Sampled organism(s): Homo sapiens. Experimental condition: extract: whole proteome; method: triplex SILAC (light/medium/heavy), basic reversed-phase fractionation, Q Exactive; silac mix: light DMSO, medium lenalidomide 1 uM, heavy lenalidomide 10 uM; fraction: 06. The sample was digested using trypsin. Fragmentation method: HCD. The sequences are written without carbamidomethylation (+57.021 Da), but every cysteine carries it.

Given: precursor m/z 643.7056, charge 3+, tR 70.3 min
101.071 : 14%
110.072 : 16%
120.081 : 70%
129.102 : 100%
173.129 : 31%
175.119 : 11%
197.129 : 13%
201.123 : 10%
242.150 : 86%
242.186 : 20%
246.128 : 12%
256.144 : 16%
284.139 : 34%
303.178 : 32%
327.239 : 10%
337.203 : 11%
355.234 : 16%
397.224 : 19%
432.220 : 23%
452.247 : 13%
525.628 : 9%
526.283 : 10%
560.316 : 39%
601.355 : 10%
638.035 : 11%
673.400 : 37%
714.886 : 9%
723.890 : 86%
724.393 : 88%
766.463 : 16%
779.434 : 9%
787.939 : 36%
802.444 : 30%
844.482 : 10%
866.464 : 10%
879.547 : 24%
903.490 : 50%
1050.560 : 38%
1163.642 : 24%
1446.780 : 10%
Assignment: GALLKPWLFTEIKEQR
Probability: 0.99
Runners-up: none
Modified residues: none
Molecular formula: C91H145N23O23
Theoretical neutral mass: 1928.0884 Da
From protein: tRNA-dihydrouridine(47) synthase [NAD(P)(+)]-like (DUS3L, Q96G46)
Position in protein: 522-537
Species: Homo sapiens
Measured neutral mass: 1928.095 Da
Explained peaks: 101.071 [a2], 120.081 [imm F], 175.119 [y1], 242.150 [b3], 242.186 [internal LK], 256.144 [internal PW-CO], 284.139 [internal PW], 303.178 [y2], 327.239 [a4], 337.203 [y5(2+)], 355.234 [b4], 397.224 [internal PWL], 432.220 [y3], 452.247 [y7(2+)], 560.316 [y4], 673.400 [y5], 714.886 [y11-H2O(2+)], 723.890 [y11(2+)], 724.393 [y11(2+)+i], 766.463 [b7], 787.939 [y12(2+)], 802.444 [y6], 844.482 [y13(2+)], 879.547 [b8], 903.490 [y7], 1050.560 [y8], 1163.642 [y9], 1446.780 [y11]